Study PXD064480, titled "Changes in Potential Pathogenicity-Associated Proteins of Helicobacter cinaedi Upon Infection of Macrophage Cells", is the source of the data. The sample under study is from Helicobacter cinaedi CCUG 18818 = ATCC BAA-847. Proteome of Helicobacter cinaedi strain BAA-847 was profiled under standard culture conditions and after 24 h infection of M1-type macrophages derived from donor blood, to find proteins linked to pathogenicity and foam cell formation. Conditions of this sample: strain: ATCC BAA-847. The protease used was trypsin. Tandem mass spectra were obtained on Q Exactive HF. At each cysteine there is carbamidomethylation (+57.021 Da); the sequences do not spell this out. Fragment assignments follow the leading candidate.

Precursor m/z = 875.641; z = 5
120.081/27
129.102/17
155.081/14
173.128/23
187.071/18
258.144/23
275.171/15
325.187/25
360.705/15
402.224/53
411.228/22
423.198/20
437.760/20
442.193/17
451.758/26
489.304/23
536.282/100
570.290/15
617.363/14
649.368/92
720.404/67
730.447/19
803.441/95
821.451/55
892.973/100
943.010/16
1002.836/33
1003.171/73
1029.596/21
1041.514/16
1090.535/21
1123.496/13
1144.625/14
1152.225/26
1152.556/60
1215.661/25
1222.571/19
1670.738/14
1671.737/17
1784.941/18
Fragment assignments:
y16^2+: 892.973
b5: 536.282
b8-H2O: 803.441
b6: 649.368
y26^3+ M+1: 1003.171
b7: 720.404
y30^3+ M+1: 1152.556
b8: 821.451
b8-H2O^2+: 402.224
y26^3+: 1002.836
imm(F): 120.081
b9-H2O^2+: 451.758
y30^3+: 1152.225
b6^2+: 325.187
y11: 1215.661
y2-NH3: 258.144
y4: 489.304
b8^2+: 411.228
y9: 1029.596
b4: 423.198
y6: 730.447
y16: 1784.941
int(GE): 187.071
y1-H2O: 129.102
int(PSQE): 442.193
y2: 275.171
b7^2+: 360.705
int(PSQEK): 570.290
y10: 1144.625
y5: 617.363
Ranking:
1. HGVELIATVGEFDPNLHECLMQVPSQEKADGEILQTLQK (prob. 90%)
Mods: only the fixed ones | Chemical formula: C190H305N51O63S2 | Calculated monoisotopic mass: 4373.1672 Da | Bond coverage: 15 of 38 | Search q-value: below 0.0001 | Protein match: Protein GrpE (grpE, A0AAI8MKN9) | Protein positions: 130-168 | Species: Helicobacter cinaedi | Neutral mass: 4373.169 Da | Stretches of unproven order: H1-E4, G10-D13, P14-V23, P24-K28, G31-I33, T36-L37, Q38-K39